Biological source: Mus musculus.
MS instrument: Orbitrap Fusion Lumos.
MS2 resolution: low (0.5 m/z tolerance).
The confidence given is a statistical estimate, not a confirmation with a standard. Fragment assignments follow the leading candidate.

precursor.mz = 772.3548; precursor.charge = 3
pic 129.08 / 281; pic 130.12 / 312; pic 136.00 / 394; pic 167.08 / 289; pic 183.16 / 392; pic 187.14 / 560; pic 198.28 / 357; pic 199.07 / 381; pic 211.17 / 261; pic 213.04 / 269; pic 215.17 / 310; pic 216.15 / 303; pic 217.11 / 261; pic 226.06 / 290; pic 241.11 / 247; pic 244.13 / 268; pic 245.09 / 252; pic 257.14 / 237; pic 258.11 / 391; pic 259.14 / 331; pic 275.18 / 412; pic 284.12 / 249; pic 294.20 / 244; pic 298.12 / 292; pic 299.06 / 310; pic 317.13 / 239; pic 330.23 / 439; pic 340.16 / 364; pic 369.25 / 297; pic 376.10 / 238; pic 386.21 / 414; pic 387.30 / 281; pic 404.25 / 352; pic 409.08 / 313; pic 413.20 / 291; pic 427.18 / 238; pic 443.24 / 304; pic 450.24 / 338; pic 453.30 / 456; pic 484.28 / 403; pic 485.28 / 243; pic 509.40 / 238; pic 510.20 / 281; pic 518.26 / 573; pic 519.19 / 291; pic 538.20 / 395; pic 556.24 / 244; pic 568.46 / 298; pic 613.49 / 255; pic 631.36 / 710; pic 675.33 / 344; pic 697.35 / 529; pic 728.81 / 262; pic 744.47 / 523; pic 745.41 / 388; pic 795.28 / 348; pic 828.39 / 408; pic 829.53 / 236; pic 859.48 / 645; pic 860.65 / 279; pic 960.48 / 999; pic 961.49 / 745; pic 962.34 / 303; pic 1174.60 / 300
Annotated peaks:
275.18 y2
404.25 y3
518.26 y4
631.36 y5
744.47 y6
859.48 y7
960.48 y8
1174.60 y10
795.28 b7
728.81 b13++
129.08 y1-H2O
257.14 y2-H2O
340.16 b4-H3PO4
453.30 b5-H3PO4
697.35 b7-H3PO4
828.39 b8-H3PO4
829.53 b8-H3PO4 iso1
860.65 y7 iso1
961.49 y8 iso1
Hits:
1) AAQS[Phospho]LDEMSQTITDLLNEQK (highly likely, 95%)
Modified residues: phosphorylation on S4
Formula: C92H156N25O40PS
Bonds covered: 9 of 19
From protein: RB1-inducible coiled-coil protein 1 (Rb1cc1, Q9ESK9)
Taxon: Mus musculus